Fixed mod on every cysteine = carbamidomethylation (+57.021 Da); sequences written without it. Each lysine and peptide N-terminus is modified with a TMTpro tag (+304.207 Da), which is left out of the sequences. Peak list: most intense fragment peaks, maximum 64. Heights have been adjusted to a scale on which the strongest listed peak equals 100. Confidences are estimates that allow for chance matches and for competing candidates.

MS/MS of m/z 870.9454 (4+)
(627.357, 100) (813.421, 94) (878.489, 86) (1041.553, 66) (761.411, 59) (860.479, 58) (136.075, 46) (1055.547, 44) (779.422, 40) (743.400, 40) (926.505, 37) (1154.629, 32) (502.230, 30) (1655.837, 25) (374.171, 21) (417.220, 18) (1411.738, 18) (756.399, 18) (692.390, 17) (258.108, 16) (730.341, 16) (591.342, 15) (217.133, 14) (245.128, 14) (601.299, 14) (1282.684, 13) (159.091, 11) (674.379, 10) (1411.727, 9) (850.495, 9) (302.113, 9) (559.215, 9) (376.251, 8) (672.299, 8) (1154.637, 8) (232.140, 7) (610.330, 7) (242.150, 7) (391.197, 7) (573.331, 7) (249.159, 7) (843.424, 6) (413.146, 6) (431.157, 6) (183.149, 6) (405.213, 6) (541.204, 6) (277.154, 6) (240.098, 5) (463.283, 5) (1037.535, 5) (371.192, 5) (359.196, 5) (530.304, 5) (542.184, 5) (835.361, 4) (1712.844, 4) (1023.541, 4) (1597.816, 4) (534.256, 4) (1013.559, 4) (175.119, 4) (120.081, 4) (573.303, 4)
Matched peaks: 175.119: y1 +R, 232.140: y2 +G, 417.220: y4 +GQ, 530.304: y5 +I, 627.357: y6 +P, 756.399: y7 +E, 813.421: y8 +G, 926.505: y9 +L, 1055.547: y10 +E, 1411.727: y13 +EQV, 1655.837: y15 +PF, 376.251: b1 +A, 463.283: b2 +S, 591.342: b3 +Q, 692.390: b4 +T, 779.422: b5 +S, 878.489: b6 +V, 1041.553: b7 +Y, 1154.637: b8 +L, 1282.684: b9 +Q, 1411.738: b10 +E, 1597.816: b11 +W, 1712.844: b12 +D, 610.330: y6-17, 1037.535: y10-18, 573.331: b3-18, 674.379: b4-18, 761.411: b5-18, 860.479: b6-18, 1023.541: b7-18, 850.495: a6, 1013.559: a7, 217.133: int PF-28, 240.098: int QE-18, 242.150: int LQ, 245.128: int PF, 249.159: int YL-28, 258.108: int QE, 277.154: int YL, 302.113: int WD, 371.192: int LQE, 374.171: int PFE, 405.213: int YLQ, 413.146: int EWD-18, 431.157: int EWD, 502.230: int PFEQ, 534.256: int YLQE, 559.215: int QEWD, 601.299: int PFEQV, 730.341: int PFEQVE, 120.081: Imm-F, 136.075: Imm-Y, 159.091: Imm-W
What it could be:
  ASQTSVYLQEWDIPFEQVELGEPIGQGR, almost certain, 99%
Modifications: only the fixed ones
Chemical formula: C150[13C]7H239N37[15N]2O50
Precursor error: -0.2 ppm
Intensity explained: 90%
Protein: Kinase suppressor of ras 1 (Ksr1, A0A8I6AAT0)
Neutral mass: 3479.752 Da
Residues the ladder does not order: P14-F15, E16-V18, G25-Q26

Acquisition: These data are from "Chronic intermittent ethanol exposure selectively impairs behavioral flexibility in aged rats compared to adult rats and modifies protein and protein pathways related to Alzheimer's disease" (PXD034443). Taxonomy: Rattus norvegicus. Recorded for this sample: material: hippocampus; time: young adult (8 weeks old at start); tmt mix: ethanol gavage and water gavage rats; fraction: 19. Protein cleavage by trypsin. MS/MS acquired on Q Exactive HF.